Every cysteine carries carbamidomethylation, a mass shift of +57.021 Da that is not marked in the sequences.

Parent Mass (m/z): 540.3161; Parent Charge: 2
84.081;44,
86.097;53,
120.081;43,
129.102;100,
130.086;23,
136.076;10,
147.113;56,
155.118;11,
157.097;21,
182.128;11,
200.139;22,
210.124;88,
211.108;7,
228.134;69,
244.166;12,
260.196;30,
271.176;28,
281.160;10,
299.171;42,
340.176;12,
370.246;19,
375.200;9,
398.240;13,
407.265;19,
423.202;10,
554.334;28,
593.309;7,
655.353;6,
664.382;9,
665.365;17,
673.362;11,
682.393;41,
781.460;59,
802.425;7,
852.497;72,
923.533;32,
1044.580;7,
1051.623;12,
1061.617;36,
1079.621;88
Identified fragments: y1 147.11, y2 260.20, y3 407.27, y4 554.33, y5 682.39, y6 781.46, y7 852.50, y8 923.53, b1 157.10, b2 228.13, b3 299.17, b4 398.24, b6 673.36, y1-NH3 130.09, y5-NH3 665.37, b2-H2O 210.12, b2-NH3 211.11, b3-H2O 281.16, b6-H2O 655.35, b7-H2O 802.43, a1 129.10, a2 200.14, a3 271.18, a4 370.25, precursor 1079.62, int. VQF 375.20, int. QFF 423.20, imm K-NH3 84.08, imm L/I 86.10, imm F 120.08
Peptide candidates:
#1 (fo)-KAAVQFFLK - good, 90%
PTMs: formylation on the N-terminus
Elemental formula: C53H82N12O12
Calculated mass: 1078.6175 Da
Mass error: +0.1 ppm
Share of listed intensity explained: 89%
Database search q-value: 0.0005

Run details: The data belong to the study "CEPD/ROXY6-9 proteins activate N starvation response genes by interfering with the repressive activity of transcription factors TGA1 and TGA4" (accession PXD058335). The biological material was derived from Arabidopsis thaliana. Conditions of this sample: strain: Col-0; material: root; treatment: biotin 150 µM, 1 h; extract: streptavidin pull-down of biotinylated proteins. Proteolytic enzyme: trypsin. For these measurements the instrument was Q Exactive HF. Fragment m/z values are singly charged equivalents where a charge could be assigned, and as recorded otherwise.